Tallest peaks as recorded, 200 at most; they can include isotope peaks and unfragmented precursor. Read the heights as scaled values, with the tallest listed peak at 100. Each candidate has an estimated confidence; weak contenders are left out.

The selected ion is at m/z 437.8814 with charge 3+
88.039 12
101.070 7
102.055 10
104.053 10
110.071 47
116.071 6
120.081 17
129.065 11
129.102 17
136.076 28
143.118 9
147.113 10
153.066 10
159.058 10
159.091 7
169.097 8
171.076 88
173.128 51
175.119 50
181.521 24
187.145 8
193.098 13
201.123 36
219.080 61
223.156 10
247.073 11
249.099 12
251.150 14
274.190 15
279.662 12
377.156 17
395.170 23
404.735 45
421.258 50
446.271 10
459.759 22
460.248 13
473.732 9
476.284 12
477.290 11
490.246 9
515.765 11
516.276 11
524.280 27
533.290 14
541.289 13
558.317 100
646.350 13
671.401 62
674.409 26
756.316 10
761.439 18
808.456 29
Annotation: 88.039 a1; 101.070 Q immonium; 102.055 E immonium; 104.053 M immonium; 110.071 H immonium; 120.081 F immonium; 175.119 y1; 219.080 a2; 223.156 internal HL-CO; 247.073 b2; 251.150 internal HL; 274.190 y2; 279.662 y4^2+; 377.156 internal EQH-H2O; 395.170 internal EQH; 404.735 y6^2+; 421.258 y3; 460.248 y7-NH3^2+; 524.280 y8-H2O^2+; 533.290 y8^2+; 541.289 y4-NH3; 558.317 y4; 671.401 y5; 808.456 y6
Best candidate: DMEQHLHFVR
Confidence: 99%
Close rivals: none in contention
Modified residues: none; Calculated mass: 1310.6190 Da; Matched intensity: 57%; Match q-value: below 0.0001; Organism: Toxoplasma gondii; Observed mass: 1310.622 Da; Order not shown by the fragments: D1-M2, E3-Q4

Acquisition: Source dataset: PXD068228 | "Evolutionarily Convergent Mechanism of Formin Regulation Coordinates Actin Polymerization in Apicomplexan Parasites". Sample: Toxoplasma gondii ME49. Protein cleavage by trypsin. MS/MS acquired on Orbitrap Eclipse.